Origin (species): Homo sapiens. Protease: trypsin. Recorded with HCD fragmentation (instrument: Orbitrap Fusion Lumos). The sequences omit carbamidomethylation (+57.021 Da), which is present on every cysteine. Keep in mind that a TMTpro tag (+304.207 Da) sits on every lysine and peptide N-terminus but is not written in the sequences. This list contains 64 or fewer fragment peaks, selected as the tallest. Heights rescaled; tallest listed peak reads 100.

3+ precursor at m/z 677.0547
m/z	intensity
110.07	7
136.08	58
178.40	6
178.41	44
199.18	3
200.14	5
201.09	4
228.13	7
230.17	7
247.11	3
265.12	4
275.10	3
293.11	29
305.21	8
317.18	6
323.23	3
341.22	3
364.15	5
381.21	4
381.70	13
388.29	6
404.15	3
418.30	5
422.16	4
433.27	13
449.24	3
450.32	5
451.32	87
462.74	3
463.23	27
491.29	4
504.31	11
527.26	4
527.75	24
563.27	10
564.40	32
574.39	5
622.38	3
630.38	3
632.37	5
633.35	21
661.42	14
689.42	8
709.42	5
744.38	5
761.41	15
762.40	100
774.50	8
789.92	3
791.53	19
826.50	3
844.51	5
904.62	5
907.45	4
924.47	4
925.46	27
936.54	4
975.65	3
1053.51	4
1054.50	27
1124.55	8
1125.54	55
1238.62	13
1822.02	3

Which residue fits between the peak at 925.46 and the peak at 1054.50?
The spacing comes out at 129.04. That corresponds to glutamate (E), residue mass 129.04.

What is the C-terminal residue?
Lysine [K].

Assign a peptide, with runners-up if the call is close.
QAQ(+0.98)EYEALLNIK
ID confidence: 0.99

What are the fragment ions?
y1 451.32, y2 564.40, y4 791.53, y5 904.62, y6 975.65, b1 433.27, b2 504.31, b3 633.35, b4 762.40, b5 925.46, b6 1054.50, b7 1125.54, b8 1238.62, y3-NH3 661.42, y4-NH3 774.50, b4-H2O 744.38, b5-H2O 907.45, internal LN-CO 200.14, internal AQ(+0.98) 201.09, internal LN 228.13, internal EY-CO 265.12, internal EY-H2O 275.10, internal EY 293.11, internal LLN 341.22, internal YEA 364.15, internal Q(+0.98)EY-H2O 404.15, internal Q(+0.98)EY 422.16, imm(Y) 136.08, cleaved tag 305.21